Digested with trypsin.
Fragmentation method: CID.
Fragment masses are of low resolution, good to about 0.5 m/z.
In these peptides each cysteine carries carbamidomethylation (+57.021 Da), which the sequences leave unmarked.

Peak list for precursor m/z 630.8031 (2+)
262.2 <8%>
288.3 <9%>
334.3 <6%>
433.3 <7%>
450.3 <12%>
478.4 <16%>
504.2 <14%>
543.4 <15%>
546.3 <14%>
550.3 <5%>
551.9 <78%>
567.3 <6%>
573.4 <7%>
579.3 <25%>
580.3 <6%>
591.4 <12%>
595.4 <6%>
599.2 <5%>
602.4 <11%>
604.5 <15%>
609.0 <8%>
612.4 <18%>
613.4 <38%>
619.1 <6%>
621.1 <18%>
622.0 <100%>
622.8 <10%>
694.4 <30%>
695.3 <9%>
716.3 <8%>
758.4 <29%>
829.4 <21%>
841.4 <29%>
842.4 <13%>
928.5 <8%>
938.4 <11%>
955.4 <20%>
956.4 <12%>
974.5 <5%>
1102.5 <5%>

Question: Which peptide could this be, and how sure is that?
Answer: GTFNFDEFKR, secure, 99%

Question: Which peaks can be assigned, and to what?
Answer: 450.3: y(3)+; 579.3: y(4)+; 694.4: y(5)+; 841.4: y(6)+; 955.4: y(7)+; 478.4: y(7)++; 1102.5: y(8)+; 551.9: y(8)++; 602.4: y(9)++; 567.3: b(5)+; 433.3: y(3)-NH3+; 938.4: y(7)-NH3+; 288.3: b(3)-H2O+; 550.3: b(5)-NH3+; 622.0: precursor-H2O++; 580.3: y(4)+ 13C; 695.3: y(5)+ 13C; 842.4: y(6)+ 13C; 956.4: y(7)+ 13C

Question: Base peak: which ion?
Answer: m/z 622.0 is assigned as precursor-H2O++, that is, the whole peptide after loss of water.

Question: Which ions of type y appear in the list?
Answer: y3, y4, y5, y6, y7, y8 and y9.